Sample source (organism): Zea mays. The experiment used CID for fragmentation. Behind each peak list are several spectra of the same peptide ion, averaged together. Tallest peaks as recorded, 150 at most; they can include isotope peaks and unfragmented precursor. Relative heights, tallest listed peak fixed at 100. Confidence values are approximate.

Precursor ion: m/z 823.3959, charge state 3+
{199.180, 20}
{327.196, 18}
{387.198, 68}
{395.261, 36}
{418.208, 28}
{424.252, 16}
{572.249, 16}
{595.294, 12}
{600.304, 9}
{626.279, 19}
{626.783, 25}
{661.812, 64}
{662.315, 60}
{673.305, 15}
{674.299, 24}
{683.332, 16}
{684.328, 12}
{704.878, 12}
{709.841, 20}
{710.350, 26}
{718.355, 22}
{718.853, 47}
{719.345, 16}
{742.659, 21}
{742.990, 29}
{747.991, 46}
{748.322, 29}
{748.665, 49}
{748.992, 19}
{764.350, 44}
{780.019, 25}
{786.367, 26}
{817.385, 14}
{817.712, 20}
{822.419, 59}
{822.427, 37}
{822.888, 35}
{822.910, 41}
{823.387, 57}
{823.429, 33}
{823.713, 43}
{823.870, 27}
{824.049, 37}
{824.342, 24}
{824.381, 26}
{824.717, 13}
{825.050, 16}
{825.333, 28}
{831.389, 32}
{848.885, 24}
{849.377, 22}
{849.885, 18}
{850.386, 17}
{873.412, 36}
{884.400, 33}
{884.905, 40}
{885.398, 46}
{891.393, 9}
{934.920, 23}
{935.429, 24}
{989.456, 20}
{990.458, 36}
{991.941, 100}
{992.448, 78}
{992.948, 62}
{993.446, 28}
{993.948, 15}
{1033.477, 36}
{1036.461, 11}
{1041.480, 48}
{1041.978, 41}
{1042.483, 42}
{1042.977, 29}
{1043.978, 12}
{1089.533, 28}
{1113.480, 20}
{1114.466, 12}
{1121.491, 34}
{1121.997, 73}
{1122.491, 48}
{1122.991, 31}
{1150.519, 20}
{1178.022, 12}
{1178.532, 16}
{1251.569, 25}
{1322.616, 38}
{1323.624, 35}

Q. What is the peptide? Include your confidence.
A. {"LLC[Carbamidomethyl]VNTATC[Carbamidomethyl]AITNYSLTHEMR": "98%"}

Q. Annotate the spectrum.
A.
991.94	y17++
992.45	y17++ iso1
1122.00	y19++ iso1
387.20	b3+
992.95	y17++ iso2
823.39	parent+++
748.67	y19+++ iso2
1122.49	y19++ iso2
1041.48	y18++
747.99	y19+++
885.40	y15++ iso2
823.71	parent+++ iso1
1042.48	y18++ iso2
1041.98	y18++ iso1
884.91	y15++ iso1
824.05	parent+++ iso2
1033.48	b9+
873.41	y7+
1121.49	y19++
884.40	y15++
1122.99	y19++ iso3
748.32	y19+++ iso1
1042.98	y18++ iso3
993.45	y17++ iso3
710.35	y12-NH3++ iso1
824.38	parent+++ iso3
786.37	y6+
626.78	y10++ iso1
1251.57	y10+
935.43	y16++ iso1
848.89	y14++
674.30	y11-NH3++
934.92	y16++
718.36	y12++
849.38	y14++ iso1
199.18	a2+
709.84	y12-NH3++
1150.52	y9+
817.71	parent-H2O+++ iso1
626.28	y10++
748.99	y19+++ iso3
849.89	y14++ iso2
850.39	y14++ iso3
572.25	y4+
683.33	b6-H2O+
1178.53	y20++ iso1
673.31	y5+
817.39	parent-H2O+++
684.33	b6-H2O+ iso1
1178.02	y20++
1036.46	y8+
600.30	b5+